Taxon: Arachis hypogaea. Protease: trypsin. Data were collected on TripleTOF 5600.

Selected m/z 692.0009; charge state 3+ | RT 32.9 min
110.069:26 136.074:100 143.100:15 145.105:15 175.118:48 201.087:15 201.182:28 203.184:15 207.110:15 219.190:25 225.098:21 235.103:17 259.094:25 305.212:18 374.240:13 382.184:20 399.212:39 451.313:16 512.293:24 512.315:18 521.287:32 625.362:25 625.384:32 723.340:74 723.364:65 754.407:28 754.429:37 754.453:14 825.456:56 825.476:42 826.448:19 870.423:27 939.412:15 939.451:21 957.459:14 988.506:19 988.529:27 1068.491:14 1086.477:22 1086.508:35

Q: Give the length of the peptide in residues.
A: Length: 15 residues.

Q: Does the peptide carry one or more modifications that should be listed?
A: Yes. Modification(s): an iTRAQ 8-plex tag on the N-terminus.

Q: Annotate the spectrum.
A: 175.118 y1 +R; 399.212 y3 +SH; 512.293 y4 +I; 625.384 y5 +L; 754.429 y6 +E; 825.456 y7 +A; 988.529 y8 +Y; 521.287 b2 +[+304.2054]-SE; 723.340 b4 +SD; 870.423 b5 +F; 957.459 b6 +S; 1086.477 b7 +E; 382.184 y3-NH3; 939.451 b6-H2O; 1068.491 b7-H2O; 201.087 int AE; 225.098 int SH; 110.069 immonium H; 136.074 immonium Y; 305.212 intact tag

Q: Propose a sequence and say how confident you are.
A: [+304.2054]-SESDFSEYAELISHR
How sure: confident

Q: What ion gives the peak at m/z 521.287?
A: What appears at m/z 521.287 is b2, namely the first 2 residues (SE), charge 1+.